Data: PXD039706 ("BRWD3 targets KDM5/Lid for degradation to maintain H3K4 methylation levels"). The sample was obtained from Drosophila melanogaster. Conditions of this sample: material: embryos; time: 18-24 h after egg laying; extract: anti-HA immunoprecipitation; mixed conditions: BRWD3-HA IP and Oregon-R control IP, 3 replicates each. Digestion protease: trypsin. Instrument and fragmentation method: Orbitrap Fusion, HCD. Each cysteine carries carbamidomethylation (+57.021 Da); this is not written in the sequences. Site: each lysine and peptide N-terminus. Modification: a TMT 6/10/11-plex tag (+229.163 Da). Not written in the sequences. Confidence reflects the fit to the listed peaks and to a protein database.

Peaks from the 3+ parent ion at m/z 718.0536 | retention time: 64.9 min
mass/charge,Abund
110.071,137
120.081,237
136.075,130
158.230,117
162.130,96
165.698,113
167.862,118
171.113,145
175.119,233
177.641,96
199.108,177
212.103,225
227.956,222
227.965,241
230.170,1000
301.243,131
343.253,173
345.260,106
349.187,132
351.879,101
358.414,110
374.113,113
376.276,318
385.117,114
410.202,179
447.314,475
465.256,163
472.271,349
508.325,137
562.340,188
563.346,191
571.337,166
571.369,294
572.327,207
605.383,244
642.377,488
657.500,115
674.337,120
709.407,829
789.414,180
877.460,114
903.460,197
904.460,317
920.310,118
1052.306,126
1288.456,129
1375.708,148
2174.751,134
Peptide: NQVAM(+15.99)NPTQTIFDAK
Confidence: confident
Modified residues: oxidation on M5
Molecular formula: C88[13C]8H156N22[15N]2O29S
Precursor mass error: -0.5 ppm
Matched intensity: 43%
Cleavages seen: 9 of 14
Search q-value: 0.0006
Organism: Drosophila melanogaster
Neutral mass: 2151.139 Da
Order not fixed by the main ion series: N1-Q2, P7-I11
Peak assignments: [(230.170, "tag ion"), (709.407, "y4"), (642.377, "b4"), (447.314, "y2"), (472.271, "b2"), (376.276, "y1"), (120.081, "Imm-F"), (903.460, "b6"), (562.340, "y3"), (789.414, "b5"), (571.337, "b3")]